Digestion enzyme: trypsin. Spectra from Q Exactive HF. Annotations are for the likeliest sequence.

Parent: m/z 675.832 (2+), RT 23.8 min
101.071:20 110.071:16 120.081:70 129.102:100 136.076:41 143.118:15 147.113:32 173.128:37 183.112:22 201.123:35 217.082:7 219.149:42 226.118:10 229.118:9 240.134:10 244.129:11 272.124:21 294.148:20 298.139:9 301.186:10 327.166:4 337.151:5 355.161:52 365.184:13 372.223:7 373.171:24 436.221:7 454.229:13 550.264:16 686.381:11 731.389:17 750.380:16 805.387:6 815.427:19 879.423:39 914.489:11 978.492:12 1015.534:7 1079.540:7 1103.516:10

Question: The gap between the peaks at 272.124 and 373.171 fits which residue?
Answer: With a residue mass of 101.048, threonine (T) matches the gap of 101.047.

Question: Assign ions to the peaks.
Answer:
147.113: y1
294.148: y2
365.184: y3
436.221: y4
550.264: y5
750.380: y7
879.423: y8
978.492: y9
1079.540: y10
272.124: b3
373.171: b4
129.102: y1-H2O
301.186: y3-CH4SO
372.223: y4-CH4SO
686.381: y7-CH4SO
815.427: y8-CH4SO
914.489: y9-CH4SO
1015.534: y10-CH4SO
355.161: b4-H2O
454.229: b5-H2O
244.129: a3

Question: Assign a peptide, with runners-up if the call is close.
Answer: GDVTVESINAAM(+15.99)K (near certain, 99%)

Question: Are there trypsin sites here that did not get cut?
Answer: Missed cleavages: none.

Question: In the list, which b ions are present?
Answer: b3 and b4.

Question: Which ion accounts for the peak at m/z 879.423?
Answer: m/z 879.423 is identified as y8, representing the last 8 residues (ESINAAMK), charge 1+.

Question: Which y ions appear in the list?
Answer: y1, y2, y3, y4, y5, y7, y8, y9 and y10.